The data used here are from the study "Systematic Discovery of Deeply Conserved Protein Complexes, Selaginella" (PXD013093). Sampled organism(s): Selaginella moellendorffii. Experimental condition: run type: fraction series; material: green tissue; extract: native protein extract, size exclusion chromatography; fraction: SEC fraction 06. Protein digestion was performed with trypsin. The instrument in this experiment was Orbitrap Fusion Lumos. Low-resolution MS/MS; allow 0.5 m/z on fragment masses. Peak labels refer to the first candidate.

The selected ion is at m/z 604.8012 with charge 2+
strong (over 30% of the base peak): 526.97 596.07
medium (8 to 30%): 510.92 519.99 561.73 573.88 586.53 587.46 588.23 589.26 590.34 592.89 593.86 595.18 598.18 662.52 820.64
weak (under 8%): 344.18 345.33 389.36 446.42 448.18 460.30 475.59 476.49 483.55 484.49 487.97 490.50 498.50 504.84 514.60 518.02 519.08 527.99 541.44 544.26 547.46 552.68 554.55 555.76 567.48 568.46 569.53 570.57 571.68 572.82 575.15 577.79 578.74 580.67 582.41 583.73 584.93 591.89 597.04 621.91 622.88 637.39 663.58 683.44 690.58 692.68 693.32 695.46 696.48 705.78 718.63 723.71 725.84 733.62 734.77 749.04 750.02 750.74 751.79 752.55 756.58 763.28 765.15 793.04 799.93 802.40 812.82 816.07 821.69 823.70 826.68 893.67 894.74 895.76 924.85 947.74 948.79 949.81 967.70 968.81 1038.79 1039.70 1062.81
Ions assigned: y4 at 446.42, y6 at 662.52, y7 at 733.62, y8 at 820.64, y9 at 967.70, y10^2 at 519.99, b6 at 547.46, y10-H2O^2 at 510.92, p-H2O^2 at 596.07, y6 isotope at 663.58, y8 isotope at 821.69, y9 isotope at 968.81
Sequence: AVAM(+15.99)SATDGLTR, confident
Formula: C48H85N15O19S
Theoretical neutral mass: 1207.5867 Da
Error: +1.0 ppm
Intensity explained: 22%
Bonds covered: 6 of 11
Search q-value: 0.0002
Stretches of unproven order: A1-V2, T7-D8, G9-R12